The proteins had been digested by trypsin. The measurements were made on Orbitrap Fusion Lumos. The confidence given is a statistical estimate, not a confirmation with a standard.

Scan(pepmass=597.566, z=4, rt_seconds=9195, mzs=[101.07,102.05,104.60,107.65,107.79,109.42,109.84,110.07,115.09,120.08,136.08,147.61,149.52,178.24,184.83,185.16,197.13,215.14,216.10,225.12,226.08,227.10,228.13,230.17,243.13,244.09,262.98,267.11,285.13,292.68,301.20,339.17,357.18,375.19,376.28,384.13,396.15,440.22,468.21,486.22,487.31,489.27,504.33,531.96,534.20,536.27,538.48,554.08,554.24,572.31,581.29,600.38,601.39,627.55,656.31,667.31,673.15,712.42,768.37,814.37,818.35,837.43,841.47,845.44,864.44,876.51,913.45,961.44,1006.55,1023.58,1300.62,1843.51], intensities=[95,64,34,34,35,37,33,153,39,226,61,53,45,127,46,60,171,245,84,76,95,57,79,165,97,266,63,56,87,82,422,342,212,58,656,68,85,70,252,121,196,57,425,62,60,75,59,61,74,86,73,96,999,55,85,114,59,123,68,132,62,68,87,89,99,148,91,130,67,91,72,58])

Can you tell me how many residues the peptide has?
It contains 18 residues.

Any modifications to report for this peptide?
Yes, specifically a TMT 6/10/11-plex tag on K18.

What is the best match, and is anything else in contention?
#1 ELNELVSAIEEHFFQPQK[TMT6plex] (firm, 99%)

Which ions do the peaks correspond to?
ion	m/z
immonium Q	101.07
a1	102.05
immonium H	110.07
immonium F	120.08
a2	215.14
NE-CO internal	216.10
b2-H2O	225.12
NE-H2O internal	226.08
LN internal	228.13
cleaved tag	230.17
b2	243.13
NE internal	244.09
EH internal	267.11
HF internal	285.13
y3-NH3(2+)	292.68
y3(2+)	301.20
b3-H2O	339.17
b3	357.18
y1	376.28
EEH internal	396.15
b4-H2O	468.21
b4	486.22
y2-NH3	487.31
y2	504.33
y7-NH3(2+)	572.31
b5-H2O	581.29
y3	601.39
y4-NH3	712.42
b7-NH3	768.37
y12(2+)	845.44
y5	876.51
y6-NH3	1006.55
y6	1023.58

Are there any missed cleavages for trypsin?
It has none.

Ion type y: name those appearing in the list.
y1, y2, y3, y5, y6 and y12.

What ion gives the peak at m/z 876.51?
For m/z 876.51, the assignment is y5: the last 5 residues (FQPQK), charge 1+.